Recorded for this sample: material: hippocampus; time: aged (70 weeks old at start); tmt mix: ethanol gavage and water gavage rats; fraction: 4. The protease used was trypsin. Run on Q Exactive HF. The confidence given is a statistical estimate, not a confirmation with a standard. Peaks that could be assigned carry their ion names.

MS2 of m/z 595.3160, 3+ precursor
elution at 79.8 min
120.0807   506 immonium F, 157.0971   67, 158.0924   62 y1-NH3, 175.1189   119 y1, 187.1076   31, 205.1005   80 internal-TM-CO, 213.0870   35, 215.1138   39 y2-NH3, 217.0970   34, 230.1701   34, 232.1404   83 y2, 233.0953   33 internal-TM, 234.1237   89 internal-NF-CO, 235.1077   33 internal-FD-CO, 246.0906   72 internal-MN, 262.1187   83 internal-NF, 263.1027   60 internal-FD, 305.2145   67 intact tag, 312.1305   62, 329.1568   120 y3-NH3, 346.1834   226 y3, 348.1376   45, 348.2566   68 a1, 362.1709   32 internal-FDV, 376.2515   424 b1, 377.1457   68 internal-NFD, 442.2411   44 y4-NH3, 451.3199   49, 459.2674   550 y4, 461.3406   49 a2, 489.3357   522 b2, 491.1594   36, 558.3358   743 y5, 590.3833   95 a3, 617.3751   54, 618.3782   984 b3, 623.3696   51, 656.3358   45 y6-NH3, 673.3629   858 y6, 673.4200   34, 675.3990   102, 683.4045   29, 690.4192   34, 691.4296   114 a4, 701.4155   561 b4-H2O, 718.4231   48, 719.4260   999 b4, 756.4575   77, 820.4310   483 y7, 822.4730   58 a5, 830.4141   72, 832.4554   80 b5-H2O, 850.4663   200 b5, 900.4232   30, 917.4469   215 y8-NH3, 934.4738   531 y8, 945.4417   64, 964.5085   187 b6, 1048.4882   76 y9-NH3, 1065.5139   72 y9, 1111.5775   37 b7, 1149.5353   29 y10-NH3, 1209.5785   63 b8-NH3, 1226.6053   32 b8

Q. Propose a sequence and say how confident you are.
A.
  [TMTpro]-ALETMNFDVINGR (99%)